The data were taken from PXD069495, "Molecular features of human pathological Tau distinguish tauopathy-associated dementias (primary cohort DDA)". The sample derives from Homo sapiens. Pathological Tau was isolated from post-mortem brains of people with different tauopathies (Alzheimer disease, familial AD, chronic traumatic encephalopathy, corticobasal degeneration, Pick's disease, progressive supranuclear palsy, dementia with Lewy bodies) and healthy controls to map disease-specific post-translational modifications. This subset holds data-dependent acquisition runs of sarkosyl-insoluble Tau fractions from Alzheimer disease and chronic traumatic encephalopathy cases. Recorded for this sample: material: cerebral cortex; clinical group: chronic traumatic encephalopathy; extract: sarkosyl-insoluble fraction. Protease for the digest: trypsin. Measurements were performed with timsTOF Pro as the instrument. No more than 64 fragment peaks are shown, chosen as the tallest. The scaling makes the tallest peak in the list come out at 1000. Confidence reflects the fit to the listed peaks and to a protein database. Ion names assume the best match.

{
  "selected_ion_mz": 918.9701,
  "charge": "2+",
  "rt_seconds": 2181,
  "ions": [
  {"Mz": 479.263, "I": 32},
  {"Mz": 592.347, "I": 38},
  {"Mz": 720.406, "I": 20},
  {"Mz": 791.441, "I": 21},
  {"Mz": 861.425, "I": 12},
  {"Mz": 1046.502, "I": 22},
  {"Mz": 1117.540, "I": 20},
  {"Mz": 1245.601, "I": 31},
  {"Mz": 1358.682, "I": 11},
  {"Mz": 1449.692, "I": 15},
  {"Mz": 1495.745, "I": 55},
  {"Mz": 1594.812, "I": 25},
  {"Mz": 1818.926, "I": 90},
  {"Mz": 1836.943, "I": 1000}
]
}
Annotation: 479.263 is b4, 592.347 is b5, 720.406 is b6, 791.441 is b7, 861.425 is y8, 1046.502 is y10, 1117.540 is y11, 1245.601 is y12, 1358.682 is y13, 1449.692 is b13, 1495.745 is y14, 1594.812 is y15, 1836.943 is precursor
Sequence: EIVHIQAGQC[+71.0371]GNQIGAK (prob. 50%); EIVHLQAGQC[+71.0371]GNQIGAK (prob. 50%)
Mass alone cannot separate the I and L versions.
Measured neutral mass: 1835.926 Da